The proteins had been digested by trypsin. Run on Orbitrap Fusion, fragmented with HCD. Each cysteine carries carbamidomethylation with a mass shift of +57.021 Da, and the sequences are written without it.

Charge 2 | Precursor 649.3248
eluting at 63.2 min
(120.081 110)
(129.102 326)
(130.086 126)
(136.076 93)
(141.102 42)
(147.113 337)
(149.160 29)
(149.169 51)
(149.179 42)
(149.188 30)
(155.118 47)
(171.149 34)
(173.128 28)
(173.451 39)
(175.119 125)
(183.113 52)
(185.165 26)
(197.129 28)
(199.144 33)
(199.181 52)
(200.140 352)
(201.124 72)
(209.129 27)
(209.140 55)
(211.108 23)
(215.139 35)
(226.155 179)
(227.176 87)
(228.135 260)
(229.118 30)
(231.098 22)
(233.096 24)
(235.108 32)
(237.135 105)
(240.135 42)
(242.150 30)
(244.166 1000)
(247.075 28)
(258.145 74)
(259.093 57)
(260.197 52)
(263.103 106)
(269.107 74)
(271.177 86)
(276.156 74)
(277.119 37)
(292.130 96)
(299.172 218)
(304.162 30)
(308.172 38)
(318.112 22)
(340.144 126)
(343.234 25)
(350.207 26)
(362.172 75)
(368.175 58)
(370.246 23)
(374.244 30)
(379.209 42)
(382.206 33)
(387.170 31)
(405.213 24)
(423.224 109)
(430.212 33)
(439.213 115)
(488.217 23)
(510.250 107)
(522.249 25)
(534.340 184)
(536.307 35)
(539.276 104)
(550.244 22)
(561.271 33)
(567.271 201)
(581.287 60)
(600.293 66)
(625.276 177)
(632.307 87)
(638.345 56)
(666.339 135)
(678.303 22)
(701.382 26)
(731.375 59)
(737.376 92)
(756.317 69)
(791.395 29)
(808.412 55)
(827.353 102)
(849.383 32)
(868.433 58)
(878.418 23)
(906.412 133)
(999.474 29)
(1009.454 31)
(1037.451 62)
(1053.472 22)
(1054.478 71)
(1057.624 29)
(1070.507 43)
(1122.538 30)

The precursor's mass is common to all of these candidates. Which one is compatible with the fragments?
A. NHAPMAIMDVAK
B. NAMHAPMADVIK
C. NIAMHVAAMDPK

The peptide is NIAMHVAAMDPK (C).

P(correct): 99%
Peaks accounted for:
147.113 → y1
244.166 → y2
561.271 → y5
632.307 → y6
731.375 → y7
868.433 → y8
999.474 → y9
1070.507 → y10
228.135 → b2
299.172 → b3
430.212 → b4
567.271 → b5
666.339 → b6
737.376 → b7
808.412 → b8
1054.478 → b10
129.102 → y1-H2O
130.086 → y1-NH3
226.155 → y2-H2O
211.108 → b2-NH3
550.244 → b5-NH3
1037.451 → b10-NH3
200.140 → a2
271.177 → a3
539.276 → a5
638.345 → a6
209.140 → int. HV-CO
237.135 → int. HV
242.150 → int. VAA
247.075 → int. MD
269.107 → int. MH
308.172 → int. HVA
318.112 → int. AMD
340.144 → int. AMH
368.175 → int. MHV
379.209 → int. HVAA
439.213 → int. AMHV